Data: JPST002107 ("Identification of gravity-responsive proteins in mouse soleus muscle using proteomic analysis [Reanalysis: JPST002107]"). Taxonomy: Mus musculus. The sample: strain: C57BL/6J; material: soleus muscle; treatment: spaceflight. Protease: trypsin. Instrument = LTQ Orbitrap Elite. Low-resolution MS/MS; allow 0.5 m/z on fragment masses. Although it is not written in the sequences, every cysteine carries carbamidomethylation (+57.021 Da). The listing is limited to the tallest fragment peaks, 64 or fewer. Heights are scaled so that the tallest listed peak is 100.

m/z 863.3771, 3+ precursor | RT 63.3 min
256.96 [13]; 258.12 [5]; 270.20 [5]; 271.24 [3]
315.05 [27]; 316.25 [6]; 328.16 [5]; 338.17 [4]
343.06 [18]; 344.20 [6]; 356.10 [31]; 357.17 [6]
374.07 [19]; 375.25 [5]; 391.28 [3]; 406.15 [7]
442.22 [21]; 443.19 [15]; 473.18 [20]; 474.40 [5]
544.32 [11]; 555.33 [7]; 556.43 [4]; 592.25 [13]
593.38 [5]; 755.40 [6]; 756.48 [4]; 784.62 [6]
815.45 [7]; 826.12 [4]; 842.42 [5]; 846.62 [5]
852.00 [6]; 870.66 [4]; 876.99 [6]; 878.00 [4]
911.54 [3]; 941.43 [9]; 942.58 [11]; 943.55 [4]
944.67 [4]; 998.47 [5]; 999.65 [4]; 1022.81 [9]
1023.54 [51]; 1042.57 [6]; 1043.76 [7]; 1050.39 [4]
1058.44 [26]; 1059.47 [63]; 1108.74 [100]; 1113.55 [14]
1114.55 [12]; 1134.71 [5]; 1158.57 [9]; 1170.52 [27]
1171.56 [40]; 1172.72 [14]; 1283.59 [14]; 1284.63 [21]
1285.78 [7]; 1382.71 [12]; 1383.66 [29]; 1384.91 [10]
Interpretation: [+43.0058]-GSSVVAYEGQSWHDYCFHCKK
Certainty: 0.35
Marked peaks: 1042.57 (y7) | 784.62 (y11++) | 876.99 (y13++) | 941.43 (y14++) | 1022.81 (y15++) | 1058.44 (y16++) | 374.07 (b4) | 473.18 (b5) | 544.32 (b6) | 356.10 (b4-H2O) | 357.17 (b4-H2O M+1) | 375.25 (b4 M+1)